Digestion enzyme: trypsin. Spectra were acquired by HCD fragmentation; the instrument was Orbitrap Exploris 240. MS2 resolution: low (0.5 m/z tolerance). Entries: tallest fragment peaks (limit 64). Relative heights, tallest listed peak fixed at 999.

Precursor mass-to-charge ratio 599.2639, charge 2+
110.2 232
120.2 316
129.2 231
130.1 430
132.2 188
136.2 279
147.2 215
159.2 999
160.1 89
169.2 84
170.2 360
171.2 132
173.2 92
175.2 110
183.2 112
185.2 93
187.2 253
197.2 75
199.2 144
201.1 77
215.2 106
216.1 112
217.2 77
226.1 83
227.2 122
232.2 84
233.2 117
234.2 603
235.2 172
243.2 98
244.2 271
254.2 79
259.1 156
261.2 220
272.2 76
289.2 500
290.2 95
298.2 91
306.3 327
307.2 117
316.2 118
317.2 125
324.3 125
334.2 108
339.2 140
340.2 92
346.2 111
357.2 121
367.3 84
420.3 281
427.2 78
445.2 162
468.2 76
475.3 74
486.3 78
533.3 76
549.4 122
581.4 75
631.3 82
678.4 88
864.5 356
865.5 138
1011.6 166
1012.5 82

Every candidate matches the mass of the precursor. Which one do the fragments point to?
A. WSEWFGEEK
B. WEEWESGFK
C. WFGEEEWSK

Candidate C: WFGEEEWSK.

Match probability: 0.99
Interpreted peaks:
* 120.2 = imm F
* 129.2 = y1-H2O
* 147.2 = y1
* 234.2 = y2
* 306.3 = a2
* 316.2 = b2-H2O
* 334.2 = b2
* 420.3 = y3
* 549.4 = y4
* 631.3 = b5-H2O
* 678.4 = y5
* 864.5 = y7
* 865.5 = y7 iso1
* 1011.6 = y8
* 1012.5 = y8 iso1